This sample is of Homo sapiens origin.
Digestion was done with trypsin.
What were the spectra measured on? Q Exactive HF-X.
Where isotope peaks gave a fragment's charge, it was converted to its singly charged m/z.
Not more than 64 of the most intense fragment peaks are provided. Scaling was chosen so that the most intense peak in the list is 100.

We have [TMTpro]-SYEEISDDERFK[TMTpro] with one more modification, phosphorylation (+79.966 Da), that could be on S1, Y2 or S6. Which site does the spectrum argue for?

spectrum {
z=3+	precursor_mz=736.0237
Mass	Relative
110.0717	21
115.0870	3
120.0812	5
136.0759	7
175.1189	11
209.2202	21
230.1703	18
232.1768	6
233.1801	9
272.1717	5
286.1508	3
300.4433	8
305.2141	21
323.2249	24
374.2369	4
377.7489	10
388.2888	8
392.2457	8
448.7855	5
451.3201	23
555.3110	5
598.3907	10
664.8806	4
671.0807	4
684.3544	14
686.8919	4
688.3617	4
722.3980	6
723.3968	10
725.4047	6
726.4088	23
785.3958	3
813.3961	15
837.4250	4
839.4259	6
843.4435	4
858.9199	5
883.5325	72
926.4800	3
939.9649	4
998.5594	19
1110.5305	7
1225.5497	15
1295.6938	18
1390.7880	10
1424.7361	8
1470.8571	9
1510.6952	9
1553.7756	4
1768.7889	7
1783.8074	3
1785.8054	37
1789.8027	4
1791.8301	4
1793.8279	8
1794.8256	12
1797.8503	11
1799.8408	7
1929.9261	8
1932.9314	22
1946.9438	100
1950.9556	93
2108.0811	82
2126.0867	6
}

Position of the modification: S6. Written out: [TMTpro]-SYEEIS[Phospho]DDERFK[TMTpro]. When tested against b2 at 555.3110, b3 at 684.3544 and b4 at 813.3961, the placement at S6 holds and the placement at Y2 does not. Checked against b1 at 392.2457, b3 at 684.3544 and b4 at 813.3961: S6 fits, no fit for S1.

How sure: firm, 99%
Matched peaks: y1 +K[TMTpro] = 451.3201 | y2 +F = 598.3907 | y3^2 +R = 377.7489 | y4 +E = 883.5325 | y5 +D = 998.5594 | b1 +[TMTpro]-S = 392.2457 | b2 +Y = 555.3110 | b3 +E = 684.3544 | b4 +E = 813.3961 | b5 +I = 926.4800 | y8-H3PO4 = 1295.6938 | y9-H3PO4 = 1424.7361 | y10-H3PO4 = 1553.7756 | y11-H3PO4^2 = 858.9199 | b7-H3PO4 = 1110.5305 | b8-H3PO4 = 1225.5497 | b10-H3PO4 = 1510.6952 | a4 = 785.3958 | imm(F) = 120.0812 | imm(Y) = 136.0759 | cleaved tag = 305.2141